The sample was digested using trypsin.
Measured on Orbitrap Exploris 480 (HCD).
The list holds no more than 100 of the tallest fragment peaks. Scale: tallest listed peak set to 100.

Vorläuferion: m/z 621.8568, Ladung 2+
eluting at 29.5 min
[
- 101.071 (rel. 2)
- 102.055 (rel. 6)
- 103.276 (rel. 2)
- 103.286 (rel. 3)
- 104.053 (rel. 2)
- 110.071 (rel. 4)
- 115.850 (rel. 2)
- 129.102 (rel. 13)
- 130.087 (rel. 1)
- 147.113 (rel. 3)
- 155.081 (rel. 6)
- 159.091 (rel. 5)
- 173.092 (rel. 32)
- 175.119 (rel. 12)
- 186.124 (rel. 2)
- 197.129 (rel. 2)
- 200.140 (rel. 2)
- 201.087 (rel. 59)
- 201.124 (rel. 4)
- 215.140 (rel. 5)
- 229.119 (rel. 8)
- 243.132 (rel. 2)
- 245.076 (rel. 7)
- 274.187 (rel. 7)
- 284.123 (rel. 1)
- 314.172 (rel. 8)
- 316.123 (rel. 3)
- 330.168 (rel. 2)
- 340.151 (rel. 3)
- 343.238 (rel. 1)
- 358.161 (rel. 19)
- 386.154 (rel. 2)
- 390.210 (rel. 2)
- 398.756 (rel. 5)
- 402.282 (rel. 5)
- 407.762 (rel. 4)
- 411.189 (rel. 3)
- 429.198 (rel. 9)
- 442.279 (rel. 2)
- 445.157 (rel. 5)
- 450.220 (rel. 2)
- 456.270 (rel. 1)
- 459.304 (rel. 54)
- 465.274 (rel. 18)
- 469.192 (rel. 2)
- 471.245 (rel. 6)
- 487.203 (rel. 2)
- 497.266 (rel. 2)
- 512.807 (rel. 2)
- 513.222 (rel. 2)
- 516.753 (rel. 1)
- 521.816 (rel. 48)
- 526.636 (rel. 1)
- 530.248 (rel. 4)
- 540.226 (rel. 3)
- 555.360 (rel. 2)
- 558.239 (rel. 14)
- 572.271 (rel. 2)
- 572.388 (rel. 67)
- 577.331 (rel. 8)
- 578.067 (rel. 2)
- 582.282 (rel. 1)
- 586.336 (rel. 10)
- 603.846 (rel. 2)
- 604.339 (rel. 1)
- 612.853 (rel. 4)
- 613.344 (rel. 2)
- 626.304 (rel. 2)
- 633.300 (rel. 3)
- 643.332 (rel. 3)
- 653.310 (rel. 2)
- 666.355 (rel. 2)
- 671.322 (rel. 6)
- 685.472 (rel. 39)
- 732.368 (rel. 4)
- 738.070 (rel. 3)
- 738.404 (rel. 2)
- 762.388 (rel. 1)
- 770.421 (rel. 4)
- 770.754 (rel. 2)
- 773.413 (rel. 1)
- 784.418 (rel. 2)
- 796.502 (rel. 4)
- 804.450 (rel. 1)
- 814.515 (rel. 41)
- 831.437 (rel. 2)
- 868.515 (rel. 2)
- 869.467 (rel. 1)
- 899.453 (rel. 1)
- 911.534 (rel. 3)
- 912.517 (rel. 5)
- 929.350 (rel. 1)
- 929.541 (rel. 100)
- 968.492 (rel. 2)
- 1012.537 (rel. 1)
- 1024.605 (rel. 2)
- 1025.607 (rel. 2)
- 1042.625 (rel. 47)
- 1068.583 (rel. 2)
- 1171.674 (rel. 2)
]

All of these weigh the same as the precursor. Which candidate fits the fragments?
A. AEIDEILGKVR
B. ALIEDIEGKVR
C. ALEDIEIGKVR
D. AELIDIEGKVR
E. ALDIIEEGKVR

Answer: A

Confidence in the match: firm, 99%
Ion assignments: E immonium = 102.055 | a2 = 173.092 | y1 = 175.119 | int GK = 186.124 | b2 = 201.087 | int ID-CO = 201.124 | int EI-CO = 215.140 | int ID = 229.119 | int EI = 243.132 | int DE = 245.076 | y2 = 274.187 | b3 = 314.172 | int EID-H2O = 340.151 | y6 2+ = 343.238 | int EID = 358.161 | y7-H2O 2+ = 398.756 | y3 = 402.282 | y7 2+ = 407.762 | b4-H2O = 411.189 | b4 = 429.198 | y4-NH3 = 442.279 | y8-H2O 2+ = 456.270 | y4 = 459.304 | y8 2+ = 465.274 | int IDEI = 471.245 | int EIDE = 487.203 | y9-H2O 2+ = 512.807 | y9 2+ = 521.816 | a5 = 530.248 | b5-H2O = 540.226 | y5-NH3 = 555.360 | b5 = 558.239 | y5 = 572.388 | y10-H2O 2+ = 577.331 | y10 2+ = 586.336 | precursor-H2O 2+ = 612.853 | precursor-NH3 2+ = 613.344 | a6 = 643.332 | b6-H2O = 653.310 | b6 = 671.322 | y6 = 685.472 | y7-H2O = 796.502 | y7 = 814.515 | y8-H2O = 911.534 | y8-NH3 = 912.517 | y8 = 929.541 | y9-NH3 = 1025.607 | y9 = 1042.625 | b10 = 1068.583 | y10 = 1171.674